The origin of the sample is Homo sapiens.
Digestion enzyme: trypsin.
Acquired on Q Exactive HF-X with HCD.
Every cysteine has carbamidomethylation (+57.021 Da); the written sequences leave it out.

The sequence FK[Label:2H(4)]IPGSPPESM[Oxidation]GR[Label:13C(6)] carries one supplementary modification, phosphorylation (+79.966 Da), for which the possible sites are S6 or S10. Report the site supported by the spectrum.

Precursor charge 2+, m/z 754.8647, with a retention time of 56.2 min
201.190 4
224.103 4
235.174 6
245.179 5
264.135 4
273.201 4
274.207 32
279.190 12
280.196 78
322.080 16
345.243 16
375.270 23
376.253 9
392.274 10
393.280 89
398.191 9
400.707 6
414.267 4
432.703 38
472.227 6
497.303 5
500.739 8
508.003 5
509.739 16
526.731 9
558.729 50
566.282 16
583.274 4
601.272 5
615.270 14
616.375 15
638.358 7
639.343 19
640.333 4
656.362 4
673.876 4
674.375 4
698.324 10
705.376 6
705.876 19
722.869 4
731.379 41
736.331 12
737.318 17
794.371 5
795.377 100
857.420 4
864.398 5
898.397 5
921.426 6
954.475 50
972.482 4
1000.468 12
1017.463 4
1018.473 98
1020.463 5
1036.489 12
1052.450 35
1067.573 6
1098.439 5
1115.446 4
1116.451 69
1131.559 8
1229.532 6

S6 carries the modification: FK[Label:2H(4)]IPGS[Phospho]PPESM[Oxidation]GR[Label:13C(6)]. The assignment to S6 agrees with y7^2 at 398.191, y6 at 698.324 and y7 at 795.377, while the assignment to S10 does not.

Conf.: firm
Matched peaks: {"280.196": "b2", "322.080": "int. PGS[Phospho]", "375.270": "b3-18", "376.253": "b3-17", "393.280": "b3", "398.191": "y7^2", "432.703": "y8-98^2", "472.227": "y4", "509.739": "y10-98^2", "526.731": "y10-64^2", "558.729": "y10^2", "566.282": "y11-98^2", "583.274": "y11-64^2", "601.272": "y5", "615.270": "y11^2", "616.375": "b6-98", "698.324": "y6", "705.876": "precursor-98^2", "722.869": "precursor-64^2", "731.379": "y7-64", "794.371": "b7-17", "795.377": "y7", "864.398": "y8-98", "921.426": "y9-98", "1018.473": "y10-98", "1052.450": "y10-64", "1098.439": "y10-18", "1116.451": "y10", "1131.559": "y11-98", "1229.532": "y11"}